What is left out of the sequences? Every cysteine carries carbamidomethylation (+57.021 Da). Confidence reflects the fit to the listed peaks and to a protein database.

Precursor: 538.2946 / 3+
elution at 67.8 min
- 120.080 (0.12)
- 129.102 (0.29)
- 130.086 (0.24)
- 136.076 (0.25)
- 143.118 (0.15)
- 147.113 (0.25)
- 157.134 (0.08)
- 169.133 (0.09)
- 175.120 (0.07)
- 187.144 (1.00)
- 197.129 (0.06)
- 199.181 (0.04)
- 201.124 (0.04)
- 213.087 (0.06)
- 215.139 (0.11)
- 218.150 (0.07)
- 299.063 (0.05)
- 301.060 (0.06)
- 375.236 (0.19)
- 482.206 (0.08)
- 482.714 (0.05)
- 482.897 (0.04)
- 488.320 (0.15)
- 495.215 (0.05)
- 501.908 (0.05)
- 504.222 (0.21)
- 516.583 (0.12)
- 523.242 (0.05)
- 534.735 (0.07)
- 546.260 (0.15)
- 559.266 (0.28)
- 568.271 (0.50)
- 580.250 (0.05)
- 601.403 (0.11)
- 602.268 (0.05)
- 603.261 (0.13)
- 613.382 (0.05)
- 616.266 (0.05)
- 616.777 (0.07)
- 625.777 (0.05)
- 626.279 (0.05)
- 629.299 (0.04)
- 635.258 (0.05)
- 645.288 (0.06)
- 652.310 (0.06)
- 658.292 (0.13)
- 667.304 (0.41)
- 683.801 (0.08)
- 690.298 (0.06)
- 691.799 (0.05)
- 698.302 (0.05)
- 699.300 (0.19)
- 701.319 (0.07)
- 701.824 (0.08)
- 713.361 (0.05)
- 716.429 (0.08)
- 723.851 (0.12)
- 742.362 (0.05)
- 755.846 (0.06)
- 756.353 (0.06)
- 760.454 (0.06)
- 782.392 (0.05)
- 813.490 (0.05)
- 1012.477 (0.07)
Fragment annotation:
175.120: y1 +R
375.236: y3 +TV
488.320: y4 +I
601.403: y5 +L
716.429: y6 +D
813.490: y7 +P
713.361: b6
1012.477: b9 +SPD
782.392: b7-H2O
157.134: a2
136.076: Imm-Y
Likeliest peptide: AILHN(deam)YSPDLITVR [good, 85%]; anything else [speculative, 15%]
Modified residues: deamidation on N5; Chemical formula: C73H117N19O22; Calculated monoisotopic mass: 1611.8621 Da; Matched intensity: 15%; Cleavages seen: 7 of 13; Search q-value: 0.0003; Protein match: Complement C3 (LOC127354389, A0A8C4HN87); Residues: 834-847; Organism: Dicentrarchus labrax; Measured neutral mass: 1611.862 Da; Order taken from the database: A1-Y6, T12-V13

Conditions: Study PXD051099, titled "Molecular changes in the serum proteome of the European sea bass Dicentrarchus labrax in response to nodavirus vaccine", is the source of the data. In terms of species, the sample is from Dicentrarchus labrax. Sample conditions: material: blood serum. Proteolysis was carried out with trypsin. Spectra were acquired on Orbitrap Exploris 480.